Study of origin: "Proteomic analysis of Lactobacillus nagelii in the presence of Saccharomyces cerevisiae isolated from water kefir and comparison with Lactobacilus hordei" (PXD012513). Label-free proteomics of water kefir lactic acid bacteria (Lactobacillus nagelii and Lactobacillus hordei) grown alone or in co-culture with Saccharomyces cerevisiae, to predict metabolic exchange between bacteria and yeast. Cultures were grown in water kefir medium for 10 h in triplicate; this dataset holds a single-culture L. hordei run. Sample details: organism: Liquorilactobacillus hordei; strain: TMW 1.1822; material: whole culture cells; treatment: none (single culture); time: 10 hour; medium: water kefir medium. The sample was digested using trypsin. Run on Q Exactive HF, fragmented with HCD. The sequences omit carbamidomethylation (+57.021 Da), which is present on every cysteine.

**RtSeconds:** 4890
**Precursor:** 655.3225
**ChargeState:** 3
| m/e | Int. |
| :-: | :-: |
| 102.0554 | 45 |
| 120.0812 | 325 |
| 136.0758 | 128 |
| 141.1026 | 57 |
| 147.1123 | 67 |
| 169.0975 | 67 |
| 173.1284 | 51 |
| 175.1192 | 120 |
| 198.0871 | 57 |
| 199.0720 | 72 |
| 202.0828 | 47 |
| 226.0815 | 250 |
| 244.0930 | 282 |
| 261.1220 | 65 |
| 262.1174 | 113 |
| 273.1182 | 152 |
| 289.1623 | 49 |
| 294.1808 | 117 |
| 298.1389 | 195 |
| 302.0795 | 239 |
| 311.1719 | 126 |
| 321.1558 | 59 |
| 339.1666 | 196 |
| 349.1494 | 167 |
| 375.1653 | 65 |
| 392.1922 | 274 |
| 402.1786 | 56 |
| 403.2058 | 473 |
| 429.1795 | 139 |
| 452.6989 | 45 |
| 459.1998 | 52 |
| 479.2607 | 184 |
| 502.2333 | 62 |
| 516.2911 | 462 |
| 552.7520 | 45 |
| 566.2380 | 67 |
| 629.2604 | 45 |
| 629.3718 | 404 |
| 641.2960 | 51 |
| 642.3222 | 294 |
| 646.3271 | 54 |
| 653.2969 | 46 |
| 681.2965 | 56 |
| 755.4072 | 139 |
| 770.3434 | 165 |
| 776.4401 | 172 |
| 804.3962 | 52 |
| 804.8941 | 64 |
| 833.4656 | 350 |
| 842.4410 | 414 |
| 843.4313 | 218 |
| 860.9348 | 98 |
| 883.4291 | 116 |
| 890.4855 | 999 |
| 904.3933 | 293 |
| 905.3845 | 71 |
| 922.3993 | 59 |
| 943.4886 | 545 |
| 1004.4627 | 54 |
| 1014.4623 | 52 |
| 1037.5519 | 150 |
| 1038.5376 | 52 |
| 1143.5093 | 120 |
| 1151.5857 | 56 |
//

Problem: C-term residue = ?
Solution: Lysine, written K.

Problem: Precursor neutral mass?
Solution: That works out to 1962.946 Da: (m/z − 1.00728) × 3.

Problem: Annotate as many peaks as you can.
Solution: 147.1123 -> y1 +K; 294.1808 -> y2 +F; 479.2607 -> y4 +NA; 642.3222 -> y5 +Y; 755.4072 -> y6 +L; 842.4410 -> y7 +S; 943.4886 -> y8 +T; 804.3962 -> y14^2+; 860.9348 -> y15^2+ +L; 244.0930 -> b2 +EN; 922.3993 -> b8; 226.0815 -> b2-H2O; 339.1666 -> b3-H2O; 904.3933 -> b8-H2O; 452.6989 -> b8-H2O^2+; 502.2333 -> b9-H2O^2+; 552.7520 -> b10-H2O^2+; 102.0554 -> a1; 349.1494 -> int(YNA); 120.0812 -> imm F; 136.0758 -> imm Y; 804.8941 -> y14^2+ M+1

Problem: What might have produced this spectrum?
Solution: ENLADHQNVTSLYNAFK (0.99)

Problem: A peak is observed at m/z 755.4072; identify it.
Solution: The signal at m/z 755.4072 is annotated y6: the last 6 residues (LYNAFK), charge 1+.

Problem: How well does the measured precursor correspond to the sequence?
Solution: Calculated m/z 655.3218 implies an error of +1.1 ppm.